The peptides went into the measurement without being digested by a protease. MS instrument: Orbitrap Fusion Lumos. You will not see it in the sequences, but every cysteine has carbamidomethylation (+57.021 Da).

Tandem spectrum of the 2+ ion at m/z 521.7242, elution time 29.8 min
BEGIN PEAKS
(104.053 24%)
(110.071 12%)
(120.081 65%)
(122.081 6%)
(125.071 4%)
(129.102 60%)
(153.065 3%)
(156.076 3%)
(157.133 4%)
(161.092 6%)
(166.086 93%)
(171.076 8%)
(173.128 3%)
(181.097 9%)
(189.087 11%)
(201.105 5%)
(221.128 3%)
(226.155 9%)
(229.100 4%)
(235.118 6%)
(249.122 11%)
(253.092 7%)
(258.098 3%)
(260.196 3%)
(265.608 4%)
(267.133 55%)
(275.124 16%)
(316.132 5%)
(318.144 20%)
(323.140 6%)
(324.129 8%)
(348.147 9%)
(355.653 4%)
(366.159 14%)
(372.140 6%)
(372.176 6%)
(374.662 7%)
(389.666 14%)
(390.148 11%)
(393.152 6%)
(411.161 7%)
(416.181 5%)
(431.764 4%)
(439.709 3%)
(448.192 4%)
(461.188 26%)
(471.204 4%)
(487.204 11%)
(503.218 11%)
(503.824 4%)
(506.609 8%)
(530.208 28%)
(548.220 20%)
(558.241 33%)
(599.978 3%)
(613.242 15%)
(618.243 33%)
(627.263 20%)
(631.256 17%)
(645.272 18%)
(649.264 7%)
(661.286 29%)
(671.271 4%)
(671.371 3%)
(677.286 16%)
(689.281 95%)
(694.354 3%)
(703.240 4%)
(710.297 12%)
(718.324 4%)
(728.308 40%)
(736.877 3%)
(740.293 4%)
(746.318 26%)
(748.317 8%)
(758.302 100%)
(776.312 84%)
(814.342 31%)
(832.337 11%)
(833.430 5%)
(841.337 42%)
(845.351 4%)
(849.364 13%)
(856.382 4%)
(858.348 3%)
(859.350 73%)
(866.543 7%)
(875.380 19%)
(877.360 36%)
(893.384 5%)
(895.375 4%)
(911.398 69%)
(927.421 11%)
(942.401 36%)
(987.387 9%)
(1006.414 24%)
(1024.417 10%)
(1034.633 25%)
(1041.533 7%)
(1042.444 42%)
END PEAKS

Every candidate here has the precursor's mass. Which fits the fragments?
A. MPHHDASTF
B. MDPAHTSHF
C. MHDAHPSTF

(A)

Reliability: 99%
Annotated peaks:
* 104.05 = imm M
* 110.07 = imm H
* 120.08 = imm F
* 161.09 = internal ST-CO
* 166.09 = y1+
* 171.08 = internal ST-H2O
* 189.09 = internal ST
* 201.11 = a2+
* 229.10 = b2+
* 235.12 = internal PH
* 249.12 = y2-H2O+
* 253.09 = internal HD
* 267.13 = y2+
* 275.12 = internal HH
* 324.13 = internal HDA
* 348.15 = b3-H2O+
* 366.16 = b3+
* 372.18 = internal PHH
* 390.15 = internal HHD
* 411.16 = internal HDAS
* 461.19 = internal HHDA
* 487.20 = internal PHHD
* 503.22 = b4+
* 558.24 = internal PHHDA
* 618.24 = b5+
* 645.27 = internal PHHDAS
* 661.29 = a6+
* 671.27 = b6-H2O+
* 677.29 = y6+
* 689.28 = b6+
* 748.32 = a7+
* 758.30 = b7-H2O+
* 776.31 = b7+
* 814.34 = y7+
* 849.36 = a8+
* 859.35 = b8-H2O+
* 877.36 = b8+
* 893.38 = y8-H2O+
* 911.40 = y8+
* 1042.44 = precursor+